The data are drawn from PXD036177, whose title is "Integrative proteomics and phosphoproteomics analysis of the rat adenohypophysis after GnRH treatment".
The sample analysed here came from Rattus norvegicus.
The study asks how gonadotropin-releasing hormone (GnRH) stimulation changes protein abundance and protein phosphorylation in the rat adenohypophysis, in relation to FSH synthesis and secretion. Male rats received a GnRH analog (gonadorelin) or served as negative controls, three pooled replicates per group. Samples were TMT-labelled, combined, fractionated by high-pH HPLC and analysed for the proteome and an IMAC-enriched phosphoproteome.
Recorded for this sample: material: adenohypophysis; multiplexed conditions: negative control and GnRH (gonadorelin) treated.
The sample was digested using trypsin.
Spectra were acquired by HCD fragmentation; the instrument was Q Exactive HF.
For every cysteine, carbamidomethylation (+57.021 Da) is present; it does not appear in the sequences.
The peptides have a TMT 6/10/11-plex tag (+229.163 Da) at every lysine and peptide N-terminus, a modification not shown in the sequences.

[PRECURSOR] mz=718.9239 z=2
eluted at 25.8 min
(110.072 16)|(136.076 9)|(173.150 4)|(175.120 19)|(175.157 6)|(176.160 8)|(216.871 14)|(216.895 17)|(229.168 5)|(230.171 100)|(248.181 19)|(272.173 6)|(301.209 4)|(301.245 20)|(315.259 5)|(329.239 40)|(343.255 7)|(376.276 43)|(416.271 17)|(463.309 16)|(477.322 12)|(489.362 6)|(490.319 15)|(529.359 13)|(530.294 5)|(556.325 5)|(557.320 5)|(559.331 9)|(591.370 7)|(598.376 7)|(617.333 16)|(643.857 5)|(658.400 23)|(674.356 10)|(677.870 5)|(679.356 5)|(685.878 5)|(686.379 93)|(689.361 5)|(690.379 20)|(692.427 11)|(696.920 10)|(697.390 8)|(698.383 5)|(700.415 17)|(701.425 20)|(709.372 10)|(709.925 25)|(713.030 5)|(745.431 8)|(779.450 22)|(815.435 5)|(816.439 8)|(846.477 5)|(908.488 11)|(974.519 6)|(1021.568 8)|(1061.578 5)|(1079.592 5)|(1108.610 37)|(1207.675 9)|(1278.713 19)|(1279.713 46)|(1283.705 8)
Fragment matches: y1 (376.276) | y2 (463.309) | y3 (591.370) | y4 (692.427) | y5 (779.450) | y6 (908.488) | y7 (1021.568) | y8 (1108.610) | b1 (329.239) | b2 (416.271) | b3 (529.359) | b4 (658.400) | b5 (745.431) | b6 (846.477) | b8 (1061.578) | a1 (301.245) | precursor-H2O++ (709.925) | intact tag (230.171)
Candidates, best first:
* VSLESTQSK (prob. 0.99)
Modified residues: only the fixed ones | Calculated mass: 1435.8288 Da | Mass error: +3.1 ppm | Backbone bonds with an ion: 8 of 8 | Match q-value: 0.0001 | Protein: Nesprin-2 (Syne2, A0A8I5ZNW6) | Protein positions: 4610-4618 | Protein's organism: Rattus norvegicus | Precursor neutral mass: 1435.833 Da | Order not shown by the fragments: none